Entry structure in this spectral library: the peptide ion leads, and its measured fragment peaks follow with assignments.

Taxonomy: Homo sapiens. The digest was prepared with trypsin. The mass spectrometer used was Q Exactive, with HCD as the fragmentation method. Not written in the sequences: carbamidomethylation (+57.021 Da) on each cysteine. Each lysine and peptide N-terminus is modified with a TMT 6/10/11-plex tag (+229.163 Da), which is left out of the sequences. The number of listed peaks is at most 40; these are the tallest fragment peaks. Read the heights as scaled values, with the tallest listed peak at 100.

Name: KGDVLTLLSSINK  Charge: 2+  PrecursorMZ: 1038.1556
> m/z: 115.354, intensity: 10
> m/z: 115.409, intensity: 10
> m/z: 138.055, intensity: 7
> m/z: 188.160, intensity: 8
> m/z: 230.170, intensity: 100, assignment: tag ion
> m/z: 248.181, intensity: 26
> m/z: 259.533, intensity: 6
> m/z: 376.275, intensity: 37, assignment: y1
> m/z: 473.332, intensity: 12
> m/z: 490.319, intensity: 22, assignment: y2
> m/z: 536.840, intensity: 7, assignment: b6²⁺
> m/z: 587.429, intensity: 18, assignment: b1
> m/z: 603.401, intensity: 9, assignment: y3
> m/z: 644.442, intensity: 8, assignment: b2
> m/z: 690.437, intensity: 13, assignment: y4
> m/z: 759.476, intensity: 46, assignment: b3
> m/z: 777.465, intensity: 18, assignment: y5
> m/z: 858.544, intensity: 11, assignment: b4
> m/z: 890.552, intensity: 14, assignment: y6
> m/z: 905.071, intensity: 13
> m/z: 960.082, intensity: 8
> m/z: 971.633, intensity: 11, assignment: b5
> m/z: 1003.629, intensity: 7, assignment: y7
> m/z: 1005.167, intensity: 23
> m/z: 1006.145, intensity: 7
> m/z: 1016.129, intensity: 8
> m/z: 1028.631, intensity: 7
> m/z: 1029.149, intensity: 13, assignment: precursor-H2O²⁺
> m/z: 1030.626, intensity: 7
> m/z: 1072.657, intensity: 9, assignment: b6
> m/z: 1104.670, intensity: 8, assignment: y8
> m/z: 1185.768, intensity: 13, assignment: b7
> m/z: 1217.739, intensity: 7
> m/z: 1298.834, intensity: 13, assignment: b8
> m/z: 1299.813, intensity: 7, assignment: y10-NH3
> m/z: 1316.836, intensity: 14, assignment: y10
> m/z: 1317.803, intensity: 7
> m/z: 1488.847, intensity: 8
> m/z: 1917.102, intensity: 14
> m/z: 1918.188, intensity: 25
P(correct): 0.99

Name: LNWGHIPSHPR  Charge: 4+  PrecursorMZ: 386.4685
> m/z: 110.072, intensity: 100, assignment: H immonium
> m/z: 120.081, intensity: 4
> m/z: 122.071, intensity: 2
> m/z: 158.092, intensity: 2, assignment: y1-NH3
> m/z: 159.092, intensity: 22, assignment: W immonium
> m/z: 167.093, intensity: 4, assignment: int GH-CO
> m/z: 175.119, intensity: 16, assignment: y1
> m/z: 178.061, intensity: 3
> m/z: 178.134, intensity: 2
> m/z: 195.088, intensity: 14, assignment: int GH
> m/z: 223.156, intensity: 9, assignment: int HI-CO
> m/z: 230.171, intensity: 27, assignment: tag ion
> m/z: 248.181, intensity: 28
> m/z: 251.150, intensity: 2, assignment: int HI
> m/z: 255.145, intensity: 6, assignment: y2-NH3
> m/z: 257.171, intensity: 2
> m/z: 272.172, intensity: 22, assignment: y2
> m/z: 297.163, intensity: 7, assignment: y5²⁺
> m/z: 315.260, intensity: 7, assignment: a1
> m/z: 343.255, intensity: 14, assignment: b1
> m/z: 376.276, intensity: 17
> m/z: 382.990, intensity: 2
> m/z: 405.237, intensity: 9
> m/z: 409.230, intensity: 2, assignment: y3
> m/z: 410.771, intensity: 3
> m/z: 419.233, intensity: 9, assignment: b5²⁺
> m/z: 427.927, intensity: 2
> m/z: 429.301, intensity: 3, assignment: a2
> m/z: 446.307, intensity: 5
> m/z: 457.299, intensity: 14, assignment: b2
> m/z: 460.308, intensity: 3
> m/z: 496.265, intensity: 6, assignment: y4
> m/z: 503.328, intensity: 5
> m/z: 517.326, intensity: 5
> m/z: 554.314, intensity: 2
> m/z: 571.341, intensity: 4
> m/z: 573.366, intensity: 3
> m/z: 593.316, intensity: 26, assignment: y5
> m/z: 683.369, intensity: 4, assignment: b4-NH3
> m/z: 700.398, intensity: 14, assignment: b4
P(correct): 0.99

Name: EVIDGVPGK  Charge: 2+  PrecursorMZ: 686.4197
> m/z: 175.119, intensity: 13
> m/z: 176.160, intensity: 11
> m/z: 188.160, intensity: 10
> m/z: 230.171, intensity: 100, assignment: tag ion
> m/z: 255.146, intensity: 17
> m/z: 331.219, intensity: 21, assignment: a1
> m/z: 343.254, intensity: 11
> m/z: 359.214, intensity: 52, assignment: b1
> m/z: 373.223, intensity: 13
> m/z: 376.276, intensity: 37, assignment: y1
> m/z: 386.214, intensity: 8
> m/z: 412.231, intensity: 12
> m/z: 430.242, intensity: 50
> m/z: 433.298, intensity: 16, assignment: y2
> m/z: 456.341, intensity: 9
> m/z: 458.283, intensity: 26, assignment: b2
> m/z: 491.306, intensity: 8
> m/z: 527.377, intensity: 8
> m/z: 530.352, intensity: 98, assignment: y3
> m/z: 543.332, intensity: 16
> m/z: 562.339, intensity: 14
> m/z: 571.366, intensity: 13, assignment: b3
> m/z: 613.359, intensity: 9
> m/z: 656.419, intensity: 31
> m/z: 691.385, intensity: 10
> m/z: 713.441, intensity: 15
> m/z: 743.416, intensity: 35, assignment: b5
> m/z: 755.484, intensity: 14
> m/z: 784.478, intensity: 11
> m/z: 788.435, intensity: 35
> m/z: 801.470, intensity: 13, assignment: y6
> m/z: 814.490, intensity: 17, assignment: a6
> m/z: 842.482, intensity: 24, assignment: b6
> m/z: 898.523, intensity: 7
> m/z: 914.554, intensity: 7, assignment: y7
> m/z: 941.550, intensity: 15
> m/z: 1212.672, intensity: 9
> m/z: 1213.657, intensity: 16
> m/z: 1214.687, intensity: 31
> m/z: 1216.657, intensity: 16
P(correct): 0.99